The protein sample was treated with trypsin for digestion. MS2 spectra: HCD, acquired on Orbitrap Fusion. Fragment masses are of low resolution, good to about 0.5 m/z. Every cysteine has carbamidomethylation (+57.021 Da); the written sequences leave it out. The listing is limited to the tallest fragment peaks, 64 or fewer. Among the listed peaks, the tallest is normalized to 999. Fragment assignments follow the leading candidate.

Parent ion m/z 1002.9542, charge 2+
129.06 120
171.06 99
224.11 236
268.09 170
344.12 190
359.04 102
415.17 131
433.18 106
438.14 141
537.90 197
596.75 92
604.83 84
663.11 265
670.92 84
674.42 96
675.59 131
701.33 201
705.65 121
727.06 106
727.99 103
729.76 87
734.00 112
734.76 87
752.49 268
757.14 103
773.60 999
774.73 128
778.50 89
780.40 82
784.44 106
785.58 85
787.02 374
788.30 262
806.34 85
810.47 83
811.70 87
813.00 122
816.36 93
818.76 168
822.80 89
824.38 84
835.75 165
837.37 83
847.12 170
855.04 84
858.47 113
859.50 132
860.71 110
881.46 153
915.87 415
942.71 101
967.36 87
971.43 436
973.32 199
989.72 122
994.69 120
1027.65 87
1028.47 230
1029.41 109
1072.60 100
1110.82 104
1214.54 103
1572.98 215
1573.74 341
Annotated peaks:
y1-H2O 129.06
a2 171.06
b3-H2O 268.09
b4-H2O 415.17
b4 433.18
y4 438.14
y7 752.49
b7-H2O 773.60
b7-H2O+i 774.73
y14²⁺ 787.02
y8 881.46
y9 1028.47
y9+i 1029.41
y11 1214.54
y14 1572.98
Best candidate: VVSM(+15.99)PCTSVFEAQDAGYK, probable
Modifications: oxidation on M4; Precursor mass error: -1.5 ppm; Intensity explained: 33%; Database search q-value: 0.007; Neutral mass: 2003.894 Da